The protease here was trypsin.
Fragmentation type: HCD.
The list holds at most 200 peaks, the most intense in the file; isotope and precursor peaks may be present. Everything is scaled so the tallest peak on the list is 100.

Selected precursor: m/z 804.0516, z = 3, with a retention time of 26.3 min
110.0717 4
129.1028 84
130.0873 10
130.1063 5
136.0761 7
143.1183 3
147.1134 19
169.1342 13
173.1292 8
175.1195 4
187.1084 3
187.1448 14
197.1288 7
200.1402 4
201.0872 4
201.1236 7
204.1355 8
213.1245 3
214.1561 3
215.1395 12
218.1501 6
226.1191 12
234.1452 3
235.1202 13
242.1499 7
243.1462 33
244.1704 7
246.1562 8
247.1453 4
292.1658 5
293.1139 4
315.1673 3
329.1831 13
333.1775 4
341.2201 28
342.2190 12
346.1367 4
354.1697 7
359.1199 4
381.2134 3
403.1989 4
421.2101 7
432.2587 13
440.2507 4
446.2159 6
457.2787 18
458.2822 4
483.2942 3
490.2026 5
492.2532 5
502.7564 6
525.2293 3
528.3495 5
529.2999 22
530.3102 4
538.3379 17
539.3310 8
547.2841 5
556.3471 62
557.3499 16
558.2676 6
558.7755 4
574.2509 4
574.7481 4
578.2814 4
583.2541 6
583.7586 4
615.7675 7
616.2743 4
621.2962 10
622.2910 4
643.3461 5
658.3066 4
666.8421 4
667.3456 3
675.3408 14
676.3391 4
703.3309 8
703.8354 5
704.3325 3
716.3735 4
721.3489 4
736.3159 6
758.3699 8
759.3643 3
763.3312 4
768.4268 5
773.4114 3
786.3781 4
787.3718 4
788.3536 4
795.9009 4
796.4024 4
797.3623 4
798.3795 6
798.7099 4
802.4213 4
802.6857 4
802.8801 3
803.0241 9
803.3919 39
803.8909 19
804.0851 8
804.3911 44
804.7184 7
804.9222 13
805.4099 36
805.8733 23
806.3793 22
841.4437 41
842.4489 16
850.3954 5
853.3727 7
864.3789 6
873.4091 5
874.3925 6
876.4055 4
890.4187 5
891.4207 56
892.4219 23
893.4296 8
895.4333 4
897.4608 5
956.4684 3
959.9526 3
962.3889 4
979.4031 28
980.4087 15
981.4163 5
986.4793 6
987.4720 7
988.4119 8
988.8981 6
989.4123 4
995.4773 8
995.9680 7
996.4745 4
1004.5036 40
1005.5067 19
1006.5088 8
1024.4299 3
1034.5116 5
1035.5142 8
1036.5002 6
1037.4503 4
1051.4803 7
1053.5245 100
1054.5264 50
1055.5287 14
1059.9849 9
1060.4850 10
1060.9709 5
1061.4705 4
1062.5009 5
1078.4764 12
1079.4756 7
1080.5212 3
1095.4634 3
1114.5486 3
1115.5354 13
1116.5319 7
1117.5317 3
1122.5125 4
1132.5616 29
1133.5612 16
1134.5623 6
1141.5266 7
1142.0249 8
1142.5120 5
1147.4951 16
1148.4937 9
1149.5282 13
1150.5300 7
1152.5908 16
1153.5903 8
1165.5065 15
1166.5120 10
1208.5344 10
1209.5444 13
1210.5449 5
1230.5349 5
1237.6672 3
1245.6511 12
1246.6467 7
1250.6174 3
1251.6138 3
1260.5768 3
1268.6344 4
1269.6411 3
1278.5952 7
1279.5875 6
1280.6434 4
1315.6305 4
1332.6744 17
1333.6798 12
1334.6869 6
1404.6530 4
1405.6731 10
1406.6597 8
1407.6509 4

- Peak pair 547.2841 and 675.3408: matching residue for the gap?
  The observed gap, 128.0567, agrees with the residue mass of glutamine (Q), 128.0586.

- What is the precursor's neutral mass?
  2409.133 Da = 3 × (m/z − 1.00728).

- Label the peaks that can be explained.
  129.1028 is y1-H2O; 130.0873 is y1-NH3; 130.1063 is y1-H2O isotope; 136.0761 is Y immonium; 147.1134 is y1; 292.1658 is b2; 359.1199 is internal DQD; 403.1989 is b3-H2O; 421.2101 is b3; 432.2587 is y3; 446.2159 is y7²⁺; 490.2026 is b8²⁺; 492.2532 is b4; 502.7564 is y8²⁺; 547.2841 is y4; 558.2676 is y9-NH3²⁺; 574.2509 is b10-H2O²⁺; 574.7481 is b10-H2O²⁺ isotope; 583.2541 is b10²⁺; 583.7586 is b10²⁺ isotope; 621.2962 is b5; 666.8421 is y11²⁺; 667.3456 is y11²⁺ isotope; 675.3408 is y5; 676.3391 is y5 isotope; 716.3735 is y12²⁺; 736.3159 is b6; 786.3781 is y6-H2O; 787.3718 is y6-NH3; 798.3795 is precursor-NH3³⁺; 798.7099 is precursor-NH3³⁺ isotope; 864.3789 is b7; 873.4091 is y7-H2O; 874.3925 is y7-NH3; 891.4207 is y7; 892.4219 is y7 isotope; 893.4296 is y7 2nd isotope; 895.4333 is y15²⁺; 959.9526 is y16²⁺; 962.3889 is b8-NH3; 979.4031 is b8; 980.4087 is b8 isotope; 981.4163 is b8 2nd isotope; 986.4793 is y8-H2O; 987.4720 is y8-NH3; 995.4773 is y17²⁺; 1004.5036 is y8; 1005.5067 is y8 isotope; 1006.5088 is y8 2nd isotope; 1051.4803 is y18-NH3²⁺; 1059.9849 is y18²⁺; 1060.4850 is y18²⁺ isotope; 1078.4764 is b9; 1079.4756 is b9 isotope; 1114.5486 is y9-H2O; 1115.5354 is y9-NH3; 1116.5319 is y9-NH3 isotope; 1117.5317 is y9-NH3 2nd isotope; 1132.5616 is y9; 1133.5612 is y9 isotope; 1134.5623 is y9 2nd isotope; 1141.5266 is y19²⁺; 1142.0249 is y19²⁺ isotope; 1147.4951 is b10-H2O; 1148.4937 is b10-H2O isotope; 1165.5065 is b10; 1166.5120 is b10 isotope; 1245.6511 is y10; 1246.6467 is y10 isotope; 1260.5768 is b11-H2O; 1278.5952 is b11; 1279.5875 is b11 isotope; 1332.6744 is y11; 1333.6798 is y11 isotope; 1334.6869 is y11 2nd isotope

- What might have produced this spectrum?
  {"KYEAEDQDVSLQLSEQDREK": "99%"}
Probable second peptide in the scan: TLNKVPDPTNPVEGK, charge 2, m/z 804.93; its peaks: 204.1355 is y2; 215.1395 is b2; 329.1831 is b3; 333.1775 is y3; 457.2787 is b4; 529.2999 is y5; 556.3471 is b5; 643.3461 is y6; 768.4268 is b7; 841.4437 is y8; 956.4684 is y9; 1053.5245 is y10; 1152.5908 is y11